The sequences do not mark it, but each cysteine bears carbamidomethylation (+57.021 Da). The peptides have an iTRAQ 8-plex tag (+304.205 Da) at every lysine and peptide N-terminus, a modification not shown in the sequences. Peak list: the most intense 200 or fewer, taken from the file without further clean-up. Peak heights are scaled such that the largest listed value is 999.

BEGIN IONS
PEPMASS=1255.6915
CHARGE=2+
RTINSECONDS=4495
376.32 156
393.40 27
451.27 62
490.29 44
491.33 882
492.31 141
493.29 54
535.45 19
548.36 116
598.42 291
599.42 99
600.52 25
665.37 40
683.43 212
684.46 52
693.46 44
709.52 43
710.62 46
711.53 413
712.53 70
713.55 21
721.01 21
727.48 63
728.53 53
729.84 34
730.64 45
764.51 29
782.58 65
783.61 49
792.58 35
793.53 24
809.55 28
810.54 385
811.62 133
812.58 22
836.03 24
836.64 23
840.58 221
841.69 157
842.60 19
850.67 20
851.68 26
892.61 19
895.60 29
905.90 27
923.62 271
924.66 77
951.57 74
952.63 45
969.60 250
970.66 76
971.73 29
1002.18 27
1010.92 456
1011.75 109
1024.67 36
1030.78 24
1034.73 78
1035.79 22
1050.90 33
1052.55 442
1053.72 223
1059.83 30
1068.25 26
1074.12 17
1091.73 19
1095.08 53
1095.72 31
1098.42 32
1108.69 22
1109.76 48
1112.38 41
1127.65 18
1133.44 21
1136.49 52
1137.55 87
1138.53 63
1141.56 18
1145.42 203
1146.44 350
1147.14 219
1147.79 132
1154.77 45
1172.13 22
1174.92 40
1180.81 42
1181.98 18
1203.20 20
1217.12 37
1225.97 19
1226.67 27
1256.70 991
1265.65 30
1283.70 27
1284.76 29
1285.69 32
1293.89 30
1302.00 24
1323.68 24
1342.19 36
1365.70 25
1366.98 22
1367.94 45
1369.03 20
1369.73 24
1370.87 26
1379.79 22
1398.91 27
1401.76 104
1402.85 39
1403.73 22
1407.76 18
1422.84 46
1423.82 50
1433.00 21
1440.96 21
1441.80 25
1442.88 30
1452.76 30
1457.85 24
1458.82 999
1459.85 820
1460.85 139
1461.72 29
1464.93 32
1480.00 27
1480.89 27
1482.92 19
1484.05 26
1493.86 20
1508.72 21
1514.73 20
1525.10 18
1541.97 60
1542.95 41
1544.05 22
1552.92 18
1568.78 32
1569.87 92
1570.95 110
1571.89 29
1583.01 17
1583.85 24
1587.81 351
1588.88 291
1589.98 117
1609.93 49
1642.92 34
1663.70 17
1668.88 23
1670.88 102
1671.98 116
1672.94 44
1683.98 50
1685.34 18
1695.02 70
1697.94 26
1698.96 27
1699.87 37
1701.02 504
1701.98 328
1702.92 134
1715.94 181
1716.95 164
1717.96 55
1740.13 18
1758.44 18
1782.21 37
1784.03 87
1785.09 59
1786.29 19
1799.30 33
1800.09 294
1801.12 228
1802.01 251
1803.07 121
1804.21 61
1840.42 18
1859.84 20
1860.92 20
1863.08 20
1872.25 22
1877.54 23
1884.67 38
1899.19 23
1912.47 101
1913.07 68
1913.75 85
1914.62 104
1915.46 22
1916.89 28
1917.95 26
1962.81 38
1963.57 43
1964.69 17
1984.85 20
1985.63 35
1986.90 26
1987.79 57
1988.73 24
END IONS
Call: ADGYVLEGKELEFYLR
Confidence: firm
Modified residues: only the fixed ones
Monoisotopic mass: 2509.3678 Da
Error: +0.3 ppm
Explained intensity: 57%
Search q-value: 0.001
Measured neutral mass: 2509.368 Da
Stretches of unproven order: Y14-R16
Fragment ions: 1458.82 -> y9 | 491.33 -> b2 | 1459.85 -> y9 M+1 | 1701.02 -> y11 | 1010.92 -> y14++ | 1052.55 -> b7 | 711.53 -> b4 | 810.54 -> b5 | 1587.81 -> y10 | 1701.98 -> y11 M+1 | 1800.09 -> y12 | 1588.88 -> y10 M+1 | 598.42 -> y4 | 923.62 -> b6 | 969.60 -> y7 | 1801.12 -> y12 M+1 | 1053.72 -> b7 M+1 | 840.58 -> y6 | 683.43 -> a4 | 376.32 -> b1 | 492.31 -> b2 M+1 | 811.62 -> b5 M+1 | 548.36 -> b3 | 1671.98 -> b10 M+1 | 1570.95 -> y10-NH3 | 1401.76 -> y8 | 1670.88 -> b10 | 599.42 -> y4 M+1 | 1569.87 -> y10-H2O | 1784.03 -> b11 | 924.66 -> b6 M+1 | 970.66 -> y7 M+1 | 951.57 -> y7-H2O | 712.53 -> b4 M+1 | 1913.07 -> b12 | 782.58 -> a5 | 727.48 -> y5 | 451.27 -> y3 | 1541.97 -> b9 | 1785.09 -> b11 M+1 | 1683.98 -> y11-NH3 | 1109.76 -> b8 | 693.46 -> b4-H2O | 1542.95 -> b9 M+1 | 1402.85 -> y8 M+1 | 1024.67 -> a7 | 792.58 -> b5-H2O | 1571.89 -> y10-NH3 M+1 | 895.60 -> a6 | 1440.96 -> y9-H2O

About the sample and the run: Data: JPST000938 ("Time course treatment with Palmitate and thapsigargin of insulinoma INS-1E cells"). Species sampled: Rattus rattus. Peptides were generated by digestion with trypsin. Peptides were fragmented with CID and the spectra were recorded on LTQ Orbitrap Velos. Expect fragment mass errors of up to 0.5 m/z.